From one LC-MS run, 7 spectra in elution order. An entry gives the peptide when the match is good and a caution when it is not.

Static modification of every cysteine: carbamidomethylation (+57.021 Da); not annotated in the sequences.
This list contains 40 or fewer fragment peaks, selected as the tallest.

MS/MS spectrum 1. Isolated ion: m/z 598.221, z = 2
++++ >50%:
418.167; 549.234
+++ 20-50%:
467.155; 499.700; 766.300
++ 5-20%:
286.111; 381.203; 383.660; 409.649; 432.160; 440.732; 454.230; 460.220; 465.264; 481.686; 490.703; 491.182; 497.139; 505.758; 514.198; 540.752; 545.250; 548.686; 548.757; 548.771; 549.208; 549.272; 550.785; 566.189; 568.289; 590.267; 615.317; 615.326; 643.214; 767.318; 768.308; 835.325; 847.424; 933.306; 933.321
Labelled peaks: 766.300 (y5), 383.660 (y5++), 933.306 (y6 +S(ph)), 467.155 (y6++), 548.686 (y7++ +Y), 835.325 (y6-H3PO4), 418.167 (y6-H3PO4++), 499.700 (y7-H3PO4++), 549.234 (precursor-H3PO4++)
Best hit: VYS(ph)PY(ph)NHR 0.85
Explained intensity: 51%; Observed mass: 1194.427 Da

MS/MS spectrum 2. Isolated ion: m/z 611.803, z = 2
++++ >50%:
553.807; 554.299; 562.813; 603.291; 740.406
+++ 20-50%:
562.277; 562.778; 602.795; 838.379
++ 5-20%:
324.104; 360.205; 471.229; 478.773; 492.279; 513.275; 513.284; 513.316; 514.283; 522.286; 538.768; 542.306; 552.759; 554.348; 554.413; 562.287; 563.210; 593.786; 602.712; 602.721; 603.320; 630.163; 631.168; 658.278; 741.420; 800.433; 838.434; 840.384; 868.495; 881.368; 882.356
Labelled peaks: 360.205 (y3 +GQR), 838.379 (y7), 542.306 (y5-H3PO4), 740.406 (y7-H3PO4), 868.495 (y8-H3PO4), 538.768 (y9-H2O++), 562.813 (precursor-H3PO4++), 602.795 (precursor-H2O++), 603.291 (precursor-NH3++)
Best hit: QQKPTLS(ph)GQR 0.80; else QQKPT(ph)LSGQR 0.10
Same sequence; the site is what is uncertain.
Observed mass: 1221.591 Da

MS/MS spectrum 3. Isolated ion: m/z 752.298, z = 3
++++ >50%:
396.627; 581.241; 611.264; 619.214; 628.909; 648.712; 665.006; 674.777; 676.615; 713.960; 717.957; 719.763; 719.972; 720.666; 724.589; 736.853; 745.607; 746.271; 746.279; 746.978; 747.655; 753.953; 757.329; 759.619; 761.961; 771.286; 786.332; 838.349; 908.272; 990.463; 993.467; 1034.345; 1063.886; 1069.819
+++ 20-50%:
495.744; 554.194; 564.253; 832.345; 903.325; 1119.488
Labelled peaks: 990.463 (y8), 495.744 (y8++), 611.264 (y10++ +AC), 1063.886 (y16++), 1034.345 (b7), 746.279 (precursor-H2O+++)
Best hit: KENCMY(ph)QACPTQDCNKK 0.60
Observed mass: 2253.872 Da

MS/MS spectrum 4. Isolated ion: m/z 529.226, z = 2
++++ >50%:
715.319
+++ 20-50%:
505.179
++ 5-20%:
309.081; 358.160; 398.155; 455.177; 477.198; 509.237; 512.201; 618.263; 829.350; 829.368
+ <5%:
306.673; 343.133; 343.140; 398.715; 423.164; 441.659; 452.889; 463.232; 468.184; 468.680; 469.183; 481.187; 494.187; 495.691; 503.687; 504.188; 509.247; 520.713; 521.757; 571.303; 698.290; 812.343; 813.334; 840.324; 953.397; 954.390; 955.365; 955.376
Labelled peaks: 505.179 (y3 +Y(ph)SR), 618.263 (y4 +L), 715.319 (y5 +P), 358.160 (y5++), 829.368 (y6 +N), 343.133 (b3 +NNN), 698.290 (y5-NH3), 812.343 (y6-NH3), 423.164 (b4-NH3), 520.713 (precursor-NH3++)
Best hit: NNNPLY(ph)SR 0.99
Explained intensity: 58%; Observed mass: 1056.437 Da

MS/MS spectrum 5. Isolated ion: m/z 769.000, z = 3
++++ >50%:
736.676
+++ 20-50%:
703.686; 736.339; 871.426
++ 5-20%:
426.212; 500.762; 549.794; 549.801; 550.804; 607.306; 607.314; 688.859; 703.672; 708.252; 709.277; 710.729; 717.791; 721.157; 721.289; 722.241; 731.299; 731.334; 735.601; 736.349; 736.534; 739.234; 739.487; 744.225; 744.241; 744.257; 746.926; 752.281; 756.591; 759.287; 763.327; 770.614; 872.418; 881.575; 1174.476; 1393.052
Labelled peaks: 871.426 (y8), 549.801 (y10++ +VK), 607.314 (y11++ +D), 717.791 (b12++), 752.281 (b7-H3PO4), 709.277 (b12-NH3++), 736.339 (precursor-H3PO4+++), 763.327 (precursor-NH3+++)
Best hit: SRSGS(ph)S(ph)QELDVKPSASPQER 0.10; else SRS(ph)GSS(ph)QELDVKPSASPQER 0.10; else SRS(ph)GS(ph)SQELDVKPSASPQER 0.10; else S(ph)RSGSS(ph)QELDVKPSASPQER 0.10
Same sequence; the site is what is uncertain.
Observed mass: 2303.978 Da

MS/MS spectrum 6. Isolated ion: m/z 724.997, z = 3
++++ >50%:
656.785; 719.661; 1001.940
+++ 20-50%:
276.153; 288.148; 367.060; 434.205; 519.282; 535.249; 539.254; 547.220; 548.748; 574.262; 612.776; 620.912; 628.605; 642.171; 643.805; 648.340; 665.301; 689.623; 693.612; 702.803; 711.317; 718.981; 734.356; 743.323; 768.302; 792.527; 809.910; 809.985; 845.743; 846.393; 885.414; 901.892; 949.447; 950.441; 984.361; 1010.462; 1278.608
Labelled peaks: 276.153 (y2 +EK), 734.356 (y6), 949.447 (y8 +SQ), 1278.608 (y11 +LSE), 1001.940 (y17++), 612.776 (b11++), 574.262 (y10-H2O++), 711.317 (b13-H2O++), 718.981 (precursor-H2O+++)
Best hit: AVTSGHY(ph)VLSESQSELEEK 0.85
Explained intensity: 23%; Observed mass: 2171.969 Da

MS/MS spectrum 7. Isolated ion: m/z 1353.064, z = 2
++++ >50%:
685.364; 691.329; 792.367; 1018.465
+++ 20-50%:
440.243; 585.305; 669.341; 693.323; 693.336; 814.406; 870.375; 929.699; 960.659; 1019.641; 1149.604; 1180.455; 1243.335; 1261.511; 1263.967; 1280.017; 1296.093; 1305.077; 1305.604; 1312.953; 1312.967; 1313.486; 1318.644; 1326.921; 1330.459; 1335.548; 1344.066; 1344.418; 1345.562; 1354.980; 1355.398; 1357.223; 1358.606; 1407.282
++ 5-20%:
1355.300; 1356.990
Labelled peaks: 691.329 (y7), 792.367 (y8 +T), 1018.465 (y10 +PE), 585.305 (b5), 1280.017 (y24-H2O++), 814.406 (b7-NH3), 1344.066 (precursor-H2O++)
Best hit: QSQIQVFEDGADTTS(ph)PETPDSSASK 0.55
Observed mass: 2704.113 Da

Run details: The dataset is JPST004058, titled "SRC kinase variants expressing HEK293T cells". Sample organism: Homo sapiens. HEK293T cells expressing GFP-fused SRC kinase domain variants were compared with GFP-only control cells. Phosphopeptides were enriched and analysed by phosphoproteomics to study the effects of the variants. Sample conditions: strain: HEK293T; material: cell lysate; extract: TiO2 phosphopeptide enrichment. The protease used was trypsin.